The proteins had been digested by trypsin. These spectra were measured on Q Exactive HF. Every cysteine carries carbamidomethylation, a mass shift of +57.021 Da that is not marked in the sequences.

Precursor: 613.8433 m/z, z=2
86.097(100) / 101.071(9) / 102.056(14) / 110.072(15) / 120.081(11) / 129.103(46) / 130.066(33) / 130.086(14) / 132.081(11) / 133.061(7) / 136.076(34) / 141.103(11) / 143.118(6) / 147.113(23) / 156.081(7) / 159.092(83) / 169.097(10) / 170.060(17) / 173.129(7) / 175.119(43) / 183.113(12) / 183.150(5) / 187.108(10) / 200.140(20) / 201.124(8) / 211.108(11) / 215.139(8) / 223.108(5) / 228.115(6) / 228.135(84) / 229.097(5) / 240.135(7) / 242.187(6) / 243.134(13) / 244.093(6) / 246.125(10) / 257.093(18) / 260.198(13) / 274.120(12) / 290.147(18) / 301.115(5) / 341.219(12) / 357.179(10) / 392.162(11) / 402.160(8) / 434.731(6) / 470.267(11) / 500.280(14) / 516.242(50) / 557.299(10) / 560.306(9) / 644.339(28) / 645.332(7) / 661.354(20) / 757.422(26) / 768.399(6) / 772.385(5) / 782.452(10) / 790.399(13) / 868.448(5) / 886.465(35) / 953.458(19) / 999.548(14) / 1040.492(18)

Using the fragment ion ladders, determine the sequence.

Precursor neutral mass is 1225.672 Da (m/z 613.8433, charge state 2+).

Reading the y ions from the C-terminus, with water plus a proton (19.018) as the start:
y1 175.119: +156.101 = R
y2 290.147: +115.028 = D
y4 516.242: +226.095 = a gap that fits E + P (order open)
y5 644.339: +128.097 = K
y6 757.422: +113.083 = L/I
y7 886.465: +129.043 = E
y8 999.548: +113.083 = L/I
Between the last y ion and the whole peptide (MH+): 227.13 = a gap that fits A + R, or L/I + N, or Q + V (order open)

The b ions, taken from the N-terminus, build up from a proton (1.007):
b2 228.135: +227.128 = a gap that fits A + R, or L/I + N, or Q + V (order open)
b3 341.219: +113.084 = L/I
b4 470.267: +129.048 = E

Reading, N- to C-terminus: <227.128>LELK<226.095>DR (unresolved stretches are given as masses). Mass does not tell L from I, so L stands for either.

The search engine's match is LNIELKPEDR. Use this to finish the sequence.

- LN: calculated 227.127, observed 227.128
- PE: calculated 226.095, observed 226.095
Whole peptide: calculated 1225.667 Da, measured 1225.672.

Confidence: secure, 99%
Peak assignments:
y1	175.119
y2	290.147
y4	516.242
y5	644.339
y6	757.422
y7	886.465
y8	999.548
y8^2+	500.280
y9^2+	557.299
b2	228.135
b3	341.219
b4	470.267
y3-NH3	402.160
y7-H2O	868.448
y7-H2O^2+	434.731
b2-NH3	211.108
a2	200.140
internal-IE-CO	215.139
internal-LK	242.187
internal-IE	243.134
internal-NIE	357.179
imm. L/I	86.097
imm. E	102.056